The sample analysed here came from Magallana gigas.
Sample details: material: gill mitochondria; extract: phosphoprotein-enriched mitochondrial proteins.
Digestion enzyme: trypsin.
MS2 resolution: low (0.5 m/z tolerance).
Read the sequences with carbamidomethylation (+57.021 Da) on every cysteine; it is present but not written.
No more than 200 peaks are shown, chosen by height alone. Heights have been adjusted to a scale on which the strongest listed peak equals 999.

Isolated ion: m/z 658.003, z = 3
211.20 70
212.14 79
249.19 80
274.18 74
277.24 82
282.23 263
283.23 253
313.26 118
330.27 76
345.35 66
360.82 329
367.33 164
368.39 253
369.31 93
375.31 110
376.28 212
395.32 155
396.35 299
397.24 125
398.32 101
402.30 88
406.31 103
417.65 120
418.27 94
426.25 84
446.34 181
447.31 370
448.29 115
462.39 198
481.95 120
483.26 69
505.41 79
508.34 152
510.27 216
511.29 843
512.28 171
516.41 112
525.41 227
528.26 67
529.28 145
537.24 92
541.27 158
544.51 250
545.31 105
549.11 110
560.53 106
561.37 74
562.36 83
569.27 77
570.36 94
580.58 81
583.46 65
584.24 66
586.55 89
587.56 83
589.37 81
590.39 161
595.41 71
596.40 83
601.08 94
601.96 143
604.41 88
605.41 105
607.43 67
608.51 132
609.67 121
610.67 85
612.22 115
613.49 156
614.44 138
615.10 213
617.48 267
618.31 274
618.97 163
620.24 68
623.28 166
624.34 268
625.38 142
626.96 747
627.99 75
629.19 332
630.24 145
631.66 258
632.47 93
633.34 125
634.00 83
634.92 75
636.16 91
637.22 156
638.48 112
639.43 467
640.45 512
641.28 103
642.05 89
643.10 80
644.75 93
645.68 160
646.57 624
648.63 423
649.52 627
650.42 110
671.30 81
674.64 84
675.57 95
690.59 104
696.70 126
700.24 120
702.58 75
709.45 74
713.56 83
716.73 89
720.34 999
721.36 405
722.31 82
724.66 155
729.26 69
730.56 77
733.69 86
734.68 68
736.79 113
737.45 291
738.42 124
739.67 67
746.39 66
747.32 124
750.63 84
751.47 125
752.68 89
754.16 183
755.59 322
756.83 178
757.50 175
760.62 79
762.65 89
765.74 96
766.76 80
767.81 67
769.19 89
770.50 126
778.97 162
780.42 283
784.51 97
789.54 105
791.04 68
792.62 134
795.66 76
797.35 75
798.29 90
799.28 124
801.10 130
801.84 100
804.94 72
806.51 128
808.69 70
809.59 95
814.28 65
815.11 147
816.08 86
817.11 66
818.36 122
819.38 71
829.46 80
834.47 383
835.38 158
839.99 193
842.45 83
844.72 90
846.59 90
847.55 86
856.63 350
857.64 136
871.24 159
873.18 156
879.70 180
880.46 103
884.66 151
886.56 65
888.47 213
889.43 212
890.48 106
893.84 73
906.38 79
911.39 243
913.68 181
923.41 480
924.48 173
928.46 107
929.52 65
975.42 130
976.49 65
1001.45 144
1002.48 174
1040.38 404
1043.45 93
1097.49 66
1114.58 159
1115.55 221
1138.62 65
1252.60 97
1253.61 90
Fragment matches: y3 (345.35), y4 (508.34), y5 (623.28), y6 (720.34), y6^2 (360.82), y7 (834.47), y8^2 (481.95), b2 (211.20), b3 (282.23), b6 (624.34), b7 (737.45), b8 (923.41), b8^2 (462.39), b10 (1138.62), b11 (1252.60), b11^2 (626.96), b6-17 (607.43), a7 (709.45), y9^2 or b5 (525.41), b6+i (625.38), y6+i (721.36), b7+i (738.42), y7+i (835.38), b8+i (924.48), b11+i (1253.61)
Ranking:
- IPANEVLWSQNPDYIGR (prob. 0.99)
Mods: none | Molecular formula: C89H134N24O27 | Monoisotopic mass: 1970.9850 Da | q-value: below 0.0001 | Neutral mass: 1970.987 Da